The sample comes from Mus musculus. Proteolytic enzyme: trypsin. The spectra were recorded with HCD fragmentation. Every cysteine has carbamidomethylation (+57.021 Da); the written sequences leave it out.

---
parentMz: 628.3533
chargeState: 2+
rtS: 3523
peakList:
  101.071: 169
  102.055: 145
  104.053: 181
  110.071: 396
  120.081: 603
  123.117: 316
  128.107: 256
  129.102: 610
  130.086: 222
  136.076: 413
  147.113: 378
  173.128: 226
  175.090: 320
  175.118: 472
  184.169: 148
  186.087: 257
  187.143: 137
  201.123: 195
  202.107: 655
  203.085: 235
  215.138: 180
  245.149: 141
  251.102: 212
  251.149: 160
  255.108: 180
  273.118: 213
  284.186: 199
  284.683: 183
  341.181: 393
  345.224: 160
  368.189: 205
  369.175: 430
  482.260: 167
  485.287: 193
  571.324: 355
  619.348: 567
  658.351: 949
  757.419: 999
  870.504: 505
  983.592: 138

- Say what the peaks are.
  175.118 [y1 +R], 345.224 [y3 +GL], 571.324 [y5 +PE], 658.351 [y6 +S], 757.419 [y7 +V], 870.504 [y8 +L], 983.592 [y9 +L], 186.087 [b2 +QG], 273.118 [b3 +S], 255.108 [b3-18], 368.189 [b4-18], 369.175 [b4-17], 482.260 [b5-17], 101.071 [a1], 619.348 [p-18^2+], 173.128 [int(SL-28)], 201.123 [int(SL)], 102.055 [immonium E]

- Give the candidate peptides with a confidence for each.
  QGSLLVSPEGLR (very strong)

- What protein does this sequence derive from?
  Protein mono-ADP-ribosyltransferase PARP14 (Parp14, Q2EMV9), residues 1015 to 1026.